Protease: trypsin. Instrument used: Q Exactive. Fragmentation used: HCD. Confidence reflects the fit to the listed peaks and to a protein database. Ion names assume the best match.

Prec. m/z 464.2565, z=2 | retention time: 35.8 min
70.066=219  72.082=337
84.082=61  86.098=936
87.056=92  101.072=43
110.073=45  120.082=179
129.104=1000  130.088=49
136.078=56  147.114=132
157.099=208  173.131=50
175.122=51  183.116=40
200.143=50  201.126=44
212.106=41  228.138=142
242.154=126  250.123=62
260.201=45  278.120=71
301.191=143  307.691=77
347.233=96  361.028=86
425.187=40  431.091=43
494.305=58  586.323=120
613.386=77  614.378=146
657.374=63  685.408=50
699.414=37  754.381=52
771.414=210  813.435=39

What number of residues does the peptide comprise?
Number of residues: 8.

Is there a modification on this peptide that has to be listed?
Nope.

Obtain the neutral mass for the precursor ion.
926.498 Da, which is the difference m/z − 1.00728 multiplied by 2.

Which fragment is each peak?
129.104 is a2, 86.098 is Imm-L/I, 72.082 is Imm-V, 771.414 is y6, 157.099 is b2, 120.082 is Imm-F, 147.114 is y1, 347.233 is y3, 87.056 is Imm-N, 657.374 is y5, 84.082 is Imm-K-NH3, 494.305 is y4, 136.078 is Imm-Y, 754.381 is y6-NH3, 173.131 is int(SI-CO), 130.088 is y1-NH3, 260.201 is y2, 201.126 is int(SI), 425.187 is int(NYF), 183.116 is int(SI-H2O)

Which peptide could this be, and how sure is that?
GVNYFSIK
Assignment confidence: firm